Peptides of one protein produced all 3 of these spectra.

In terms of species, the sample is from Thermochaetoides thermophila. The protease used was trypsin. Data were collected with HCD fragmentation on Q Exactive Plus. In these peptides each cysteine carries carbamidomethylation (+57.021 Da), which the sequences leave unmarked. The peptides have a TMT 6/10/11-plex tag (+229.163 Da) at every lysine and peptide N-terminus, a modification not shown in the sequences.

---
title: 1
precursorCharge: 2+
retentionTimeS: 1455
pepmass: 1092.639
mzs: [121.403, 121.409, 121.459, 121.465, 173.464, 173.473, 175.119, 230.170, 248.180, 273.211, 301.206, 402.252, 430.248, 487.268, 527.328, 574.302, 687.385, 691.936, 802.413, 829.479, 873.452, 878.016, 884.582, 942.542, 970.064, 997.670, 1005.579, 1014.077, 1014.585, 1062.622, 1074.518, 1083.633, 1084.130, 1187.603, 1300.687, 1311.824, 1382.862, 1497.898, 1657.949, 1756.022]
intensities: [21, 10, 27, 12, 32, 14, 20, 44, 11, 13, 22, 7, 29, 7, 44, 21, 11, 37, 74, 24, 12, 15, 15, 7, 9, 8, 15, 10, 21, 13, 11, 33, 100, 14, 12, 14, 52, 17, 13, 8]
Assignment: AEGSIDASNLLKPALAR
Assignment confidence: 0.99
Marked peaks:
- y1, 175.119
- intact tag, 230.170
- a1, 273.211
- b1, 301.206
- a2, 402.252
- b2, 430.248
- b3, 487.268
- y5, 527.328
- b4, 574.302
- b5, 687.385
- y11++, 691.936
- b6, 802.413
- b12++, 829.479
- b7, 873.452
- y6, 884.582
- y16++, 942.542
- b15++, 970.064
- y7, 997.670
- b16++, 1005.579
- b9, 1074.518
- prec-H2O++, 1083.633
- prec-NH3++, 1084.130
- b10, 1187.603
- b11, 1300.687
- y10, 1311.824
- y11, 1382.862
- y12, 1497.898
- b12, 1657.949

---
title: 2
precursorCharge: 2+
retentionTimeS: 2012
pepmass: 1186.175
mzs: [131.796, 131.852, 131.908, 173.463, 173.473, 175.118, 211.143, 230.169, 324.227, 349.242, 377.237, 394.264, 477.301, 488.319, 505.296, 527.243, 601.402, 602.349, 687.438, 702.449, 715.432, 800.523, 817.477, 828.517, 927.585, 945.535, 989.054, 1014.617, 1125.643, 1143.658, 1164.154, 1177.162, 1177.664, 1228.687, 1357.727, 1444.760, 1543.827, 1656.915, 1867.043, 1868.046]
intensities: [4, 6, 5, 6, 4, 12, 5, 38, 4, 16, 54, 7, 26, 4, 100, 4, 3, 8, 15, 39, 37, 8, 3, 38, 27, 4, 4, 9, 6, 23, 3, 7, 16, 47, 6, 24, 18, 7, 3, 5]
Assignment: FQPIIVSEPSVQDTISILR
Assignment confidence: 0.99
Marked peaks:
- y1, 175.118
- internal-PI, 211.143
- intact tag, 230.169
- internal-PII, 324.227
- a1, 349.242
- b1, 377.237
- a2, 477.301
- y4, 488.319
- b2, 505.296
- internal-PSVQD, 527.243
- y5, 601.402
- b3, 602.349
- a4, 687.438
- y6, 702.449
- b4, 715.432
- a5, 800.523
- y7, 817.477
- b5, 828.517
- b6, 927.585
- y8, 945.535
- y18-H2O++, 989.054
- b7, 1014.617
- b8-H2O, 1125.643
- b8, 1143.658
- prec-H2O++, 1177.162
- prec-NH3++, 1177.664
- y11, 1228.687
- y12, 1357.727
- y13, 1444.760
- y14, 1543.827
- y15, 1656.915
- y17, 1867.043
- y17 isotope, 1868.046

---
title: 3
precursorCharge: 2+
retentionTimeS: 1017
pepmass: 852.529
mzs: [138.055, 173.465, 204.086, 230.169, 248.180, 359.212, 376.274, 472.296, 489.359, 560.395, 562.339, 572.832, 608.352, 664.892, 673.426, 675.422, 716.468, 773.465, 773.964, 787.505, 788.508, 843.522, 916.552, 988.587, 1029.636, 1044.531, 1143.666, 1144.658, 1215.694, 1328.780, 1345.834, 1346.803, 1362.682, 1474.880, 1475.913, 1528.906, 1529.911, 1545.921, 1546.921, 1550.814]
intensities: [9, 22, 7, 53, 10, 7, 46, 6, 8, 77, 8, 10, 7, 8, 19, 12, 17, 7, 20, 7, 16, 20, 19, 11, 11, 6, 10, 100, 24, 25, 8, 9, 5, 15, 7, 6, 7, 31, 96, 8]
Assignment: EKAEIDAIK
Assignment confidence: 0.99
Marked peaks:
- intact tag, 230.169
- b1, 359.212
- y1, 376.274
- y2, 489.359
- y3, 560.395
- b6++, 572.832
- b7++, 608.352
- b8++, 664.892
- y8++, 673.426
- y4, 675.422
- b2, 716.468
- b3, 787.505
- y5, 788.508
- prec-H2O++, 843.522
- b4, 916.552
- y7, 988.587
- b5, 1029.636
- b6, 1144.658
- b7, 1215.694
- b8, 1328.780
- y8, 1345.834

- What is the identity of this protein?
  Putative heat shock protein (CTHT_0058070, G0SCQ6, Chaetomium thermophilum).

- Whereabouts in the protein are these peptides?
  AEGSIDASNLLKPALAR (211-227), FQPIIVSEPSVQDTISILR (254-272), EKAEIDAIK (386-394).

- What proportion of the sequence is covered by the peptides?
  The coverage comes to 45 of 802 residues, or 6%.